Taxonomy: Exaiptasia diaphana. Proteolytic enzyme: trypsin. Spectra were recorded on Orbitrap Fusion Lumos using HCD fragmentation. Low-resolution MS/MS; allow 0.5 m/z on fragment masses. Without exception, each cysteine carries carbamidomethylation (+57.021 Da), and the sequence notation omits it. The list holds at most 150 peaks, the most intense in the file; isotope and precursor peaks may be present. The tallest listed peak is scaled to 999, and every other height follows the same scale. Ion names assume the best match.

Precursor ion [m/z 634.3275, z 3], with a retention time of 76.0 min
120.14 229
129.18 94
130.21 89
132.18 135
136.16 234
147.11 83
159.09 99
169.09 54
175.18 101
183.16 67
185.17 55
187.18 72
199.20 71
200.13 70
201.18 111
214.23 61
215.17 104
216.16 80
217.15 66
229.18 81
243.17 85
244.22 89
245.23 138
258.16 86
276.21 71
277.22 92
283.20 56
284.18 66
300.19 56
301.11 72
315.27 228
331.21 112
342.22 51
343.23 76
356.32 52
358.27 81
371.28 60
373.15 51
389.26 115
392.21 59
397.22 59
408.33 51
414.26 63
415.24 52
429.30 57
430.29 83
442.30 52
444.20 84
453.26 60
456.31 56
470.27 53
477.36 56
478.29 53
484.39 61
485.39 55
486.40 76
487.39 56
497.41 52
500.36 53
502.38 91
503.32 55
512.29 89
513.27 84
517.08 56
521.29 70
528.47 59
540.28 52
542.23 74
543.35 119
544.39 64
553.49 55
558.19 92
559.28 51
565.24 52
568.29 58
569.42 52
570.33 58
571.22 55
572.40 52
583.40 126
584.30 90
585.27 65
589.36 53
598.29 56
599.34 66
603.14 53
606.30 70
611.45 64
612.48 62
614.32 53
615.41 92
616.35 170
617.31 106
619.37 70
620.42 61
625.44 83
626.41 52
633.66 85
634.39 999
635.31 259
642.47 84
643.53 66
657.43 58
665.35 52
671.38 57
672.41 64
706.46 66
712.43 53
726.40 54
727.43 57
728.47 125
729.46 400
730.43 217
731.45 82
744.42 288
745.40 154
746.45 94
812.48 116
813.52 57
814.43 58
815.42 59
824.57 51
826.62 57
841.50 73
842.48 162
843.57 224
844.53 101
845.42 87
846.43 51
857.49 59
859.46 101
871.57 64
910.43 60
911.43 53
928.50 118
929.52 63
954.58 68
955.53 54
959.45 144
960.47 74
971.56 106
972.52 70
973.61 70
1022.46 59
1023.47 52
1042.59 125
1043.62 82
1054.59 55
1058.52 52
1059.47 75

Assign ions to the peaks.
* 129.18 = y(1)-H2O
* 147.11 = y(1)
* 187.18 = a(2)
* 215.17 = b(2)
* 315.27 = y(3)
* 430.29 = y(4)
* 540.28 = b(5)-H2O
* 543.35 = y(5)
* 558.19 = b(5)
* 642.47 = y(6)
* 671.38 = b(6)
* 672.41 = y(12)²⁺
* 729.46 = y(7)
* 730.43 = y(7) M+1
* 842.48 = y(8) or b(15)²⁺
* 928.50 = b(8)
* 929.52 = b(8) M+1
* 1059.47 = b(9)

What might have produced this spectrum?
LTNNDIEQMISVLDPAK [99%]

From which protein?
EF-hand domain-containing protein (A0A913YXA9), residues 120 to 136.

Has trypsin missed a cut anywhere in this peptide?
No missed cleavages.